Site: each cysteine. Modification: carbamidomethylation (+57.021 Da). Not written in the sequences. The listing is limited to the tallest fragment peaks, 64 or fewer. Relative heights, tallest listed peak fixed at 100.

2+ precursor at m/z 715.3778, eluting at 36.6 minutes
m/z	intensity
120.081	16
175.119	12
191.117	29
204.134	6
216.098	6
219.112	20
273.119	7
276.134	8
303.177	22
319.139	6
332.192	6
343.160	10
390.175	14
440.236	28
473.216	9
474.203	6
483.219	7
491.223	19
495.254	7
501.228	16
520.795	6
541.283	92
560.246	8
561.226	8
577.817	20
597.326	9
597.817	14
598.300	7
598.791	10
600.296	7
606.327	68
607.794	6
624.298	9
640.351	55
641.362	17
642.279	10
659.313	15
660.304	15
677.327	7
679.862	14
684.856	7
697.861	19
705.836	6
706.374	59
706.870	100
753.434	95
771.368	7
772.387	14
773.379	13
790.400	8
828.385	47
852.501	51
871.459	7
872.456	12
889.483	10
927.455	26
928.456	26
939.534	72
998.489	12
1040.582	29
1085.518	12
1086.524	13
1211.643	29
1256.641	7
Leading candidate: AFGNTSVLVTHQR 99%
Molecular formula: C62H100N20O19 | Monoisotopic mass: 1428.7474 Da | Precursor error: -4.4 ppm | Share of listed intensity explained: 77% | Bonds covered: 12 of 12 | Organism: Homo sapiens | Measured neutral mass: 1428.741 Da
Fragment annotation:
120.081	16	immonium F
175.119	12	y1
191.117	29	a2
204.134	6	?
216.098	6	internal-NT
219.112	20	b2
273.119	7	internal-GNT
276.134	8	b3
303.177	22	y2
319.139	6	internal-FGN
332.192	6	?
343.160	10	?
390.175	14	b4
440.236	28	y3
473.216	9	b5-H2O
474.203	6	b5-NH3
483.219	7	?
491.223	19	b5
495.254	7	?
501.228	16	?
520.795	6	y9++
541.283	92	y4
560.246	8	b6-H2O
561.226	8	b6-NH3
577.817	20	y10++
597.326	9	y11-H2O++
597.817	14	y11-NH3++
598.300	7	?
598.791	10	?
600.296	7	?
606.327	68	y11++
607.794	6	?
624.298	9	?
640.351	55	y5
641.362	17	?
642.279	10	?
659.313	15	b7-H2O
660.304	15	b7-NH3
677.327	7	b7
679.862	14	y12++
684.856	7	?
697.861	19	?
705.836	6	?
706.374	59	prec-H2O++
706.870	100	prec-NH3++
753.434	95	y6
771.368	7	?
772.387	14	?
773.379	13	b8-NH3
790.400	8	b8
828.385	47	?
852.501	51	y7
871.459	7	b9-H2O
872.456	12	b9-NH3
889.483	10	b9
927.455	26	?
928.456	26	?
939.534	72	y8
998.489	12	?
1040.582	29	y9
1085.518	12	?
1086.524	13	?
1211.643	29	y11
1256.641	7	?

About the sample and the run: Sampled organism(s): Homo sapiens. Protease: trypsin. Fragmentation used: HCD.